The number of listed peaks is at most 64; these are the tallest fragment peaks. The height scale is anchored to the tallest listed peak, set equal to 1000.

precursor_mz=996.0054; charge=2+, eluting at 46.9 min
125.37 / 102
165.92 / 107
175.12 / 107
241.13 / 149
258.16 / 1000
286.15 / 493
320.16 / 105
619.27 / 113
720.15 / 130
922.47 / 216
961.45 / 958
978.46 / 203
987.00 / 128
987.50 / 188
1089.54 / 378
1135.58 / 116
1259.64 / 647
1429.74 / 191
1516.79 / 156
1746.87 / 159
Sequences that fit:
  FPETSGIGIKPVSEEGTSR [confident]
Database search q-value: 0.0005 | Measured neutral mass: 1989.996 Da | Stretches of unproven order: E3-T4, G8-I9, P11-S18
Ions assigned: 175.12 -> y1; 619.27 -> b6; 922.47 -> y18++; 961.45 -> y9; 987.00 -> precursor-H2O++; 987.50 -> precursor-NH3++; 1089.54 -> y10; 1259.64 -> y12; 1429.74 -> y14; 1516.79 -> y15; 1746.87 -> y17

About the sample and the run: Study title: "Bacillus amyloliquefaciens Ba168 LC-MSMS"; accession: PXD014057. The sample comes from Bacillus amyloliquefaciens. Recorded for this sample: strain: Ba168 (CGMCC 6462); material: culture supernatant proteins; medium: inorganic nitrogen medium (glucose, ammonium sulfate); time: 72 h; extract: ammonium sulfate precipitate, tryptic digest. Digested with trypsin. The data come from Q Exactive.